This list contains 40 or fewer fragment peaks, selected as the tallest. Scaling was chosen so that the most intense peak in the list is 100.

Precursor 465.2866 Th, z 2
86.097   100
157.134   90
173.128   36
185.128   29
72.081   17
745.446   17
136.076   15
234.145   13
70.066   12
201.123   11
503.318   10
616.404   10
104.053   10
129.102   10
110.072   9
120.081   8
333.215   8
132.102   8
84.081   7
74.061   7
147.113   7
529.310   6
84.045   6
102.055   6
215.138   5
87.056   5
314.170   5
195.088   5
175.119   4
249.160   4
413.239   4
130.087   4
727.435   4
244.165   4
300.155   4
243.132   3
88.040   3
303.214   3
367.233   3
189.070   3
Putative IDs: {"AIELGLVSK": "secure, 99%"}
Precursor mass error: -0.7 ppm
Bonds covered: 6 of 8
Order not fixed by the main ion series: A1-I2, G5-L6
Fragment ions:
72.081: imm(V)
84.045: imm(E-H2O)
84.081: imm(K-NH3)
86.097: imm(L/I)
102.055: imm(E)
129.102: y1-H2O
130.087: y1-NH3
147.113: y1
157.134: a2
185.128: b2
215.138: y4-NH3^2
234.145: y2
243.132: internal-IE
300.155: internal-ELG
314.170: b3
333.215: y3
413.239: internal-IELG
503.318: y5
616.404: y6
727.435: y7-H2O
745.446: y7

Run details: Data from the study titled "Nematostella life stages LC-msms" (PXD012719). The material is from Nematostella vectensis. Digest: trypsin. The mass spectrometer used was Q Exactive, with HCD as the fragmentation method.